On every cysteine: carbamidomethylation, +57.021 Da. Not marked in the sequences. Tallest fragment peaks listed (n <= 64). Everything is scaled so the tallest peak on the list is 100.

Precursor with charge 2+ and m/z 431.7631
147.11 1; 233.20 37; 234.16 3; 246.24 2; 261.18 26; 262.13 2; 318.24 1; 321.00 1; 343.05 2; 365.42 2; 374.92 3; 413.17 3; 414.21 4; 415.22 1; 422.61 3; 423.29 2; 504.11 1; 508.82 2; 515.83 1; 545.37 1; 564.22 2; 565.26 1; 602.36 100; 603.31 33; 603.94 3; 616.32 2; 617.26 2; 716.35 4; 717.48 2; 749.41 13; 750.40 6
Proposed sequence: LFGWIVK
Confidence: 99%
Calculated mass: 861.5113 Da; Precursor mass error: +0.4 ppm; Matched intensity: 86%; Backbone bonds with an ion: 4 of 6
Matched peaks:
- y1+, 147.11
- a2+, 233.20
- b2+, 261.18
- parent-H2O++, 422.61
- y5+, 602.36
- y5+ isotope, 603.31
- b5+, 617.26
- b6+, 716.35
- b6+ isotope, 717.48
- y6+, 749.41
- y6+ isotope, 750.40

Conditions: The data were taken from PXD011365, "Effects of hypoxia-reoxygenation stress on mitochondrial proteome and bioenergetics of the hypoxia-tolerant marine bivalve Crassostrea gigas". Source organism: Magallana gigas. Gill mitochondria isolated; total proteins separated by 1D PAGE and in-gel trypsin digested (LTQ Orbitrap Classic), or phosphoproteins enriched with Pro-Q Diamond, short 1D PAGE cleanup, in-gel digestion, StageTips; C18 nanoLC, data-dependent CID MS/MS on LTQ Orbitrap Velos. The sample: material: gill mitochondria; extract: phosphoprotein-enriched mitochondrial proteins. The proteins were cleaved with trypsin. Expect fragment mass errors of up to 0.5 m/z.